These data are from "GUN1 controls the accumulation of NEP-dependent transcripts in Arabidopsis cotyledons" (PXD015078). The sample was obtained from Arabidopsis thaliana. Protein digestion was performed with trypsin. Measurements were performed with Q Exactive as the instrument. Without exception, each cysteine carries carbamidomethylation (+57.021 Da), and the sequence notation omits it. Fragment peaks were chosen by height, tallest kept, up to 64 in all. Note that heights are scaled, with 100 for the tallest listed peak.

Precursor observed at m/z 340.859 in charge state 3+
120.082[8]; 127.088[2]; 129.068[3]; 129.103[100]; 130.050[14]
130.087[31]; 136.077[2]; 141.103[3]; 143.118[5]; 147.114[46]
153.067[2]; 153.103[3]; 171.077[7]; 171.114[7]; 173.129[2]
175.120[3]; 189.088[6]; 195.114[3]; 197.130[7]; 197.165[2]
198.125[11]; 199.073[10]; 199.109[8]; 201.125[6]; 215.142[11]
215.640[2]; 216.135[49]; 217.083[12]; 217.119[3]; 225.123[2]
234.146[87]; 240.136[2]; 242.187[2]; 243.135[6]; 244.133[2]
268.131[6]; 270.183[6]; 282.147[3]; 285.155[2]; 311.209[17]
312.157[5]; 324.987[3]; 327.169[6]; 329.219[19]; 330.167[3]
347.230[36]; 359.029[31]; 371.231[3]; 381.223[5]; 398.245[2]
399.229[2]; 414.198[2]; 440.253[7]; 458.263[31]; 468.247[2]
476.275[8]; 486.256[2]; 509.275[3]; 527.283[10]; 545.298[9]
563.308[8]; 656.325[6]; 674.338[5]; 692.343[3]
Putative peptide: SKIESELSK, 99%
Modifications: none
Elemental formula: C43H77N11O17
Matched intensity: 78%
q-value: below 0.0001
Residues whose order the peaks leave open: S1-K2
Marked peaks: y1 +K 147.114 | y2 +S 234.146 | y3 +L 347.230 | y4 +E 476.275 | y5 +S 563.308 | y6 +E 692.343 | b2 +SK 216.135 | b3 +I 329.219 | b4 +E 458.263 | b5 +S 545.298 | b6 +E 674.338 | y1-H2O 129.103 | y1-NH3 130.087 | y2-NH3 217.119 | b2-H2O 198.125 | b2-NH3 199.109 | b3-H2O 311.209 | b4-H2O 440.253 | b5-H2O 527.283 | b6-H2O 656.325 | int(LS-CO) 173.129 | int(ES-CO) 189.088 | int(ES-H2O) 199.073 | int(LS) 201.125 | int(IE-CO) 215.142 | int(ES) 217.083 | int(IE-H2O) 225.123 | int(KI) 242.187 | int(IE) 243.135 | int(IES-H2O) 312.157 | int(IES) 330.167 | int(KIE) 371.231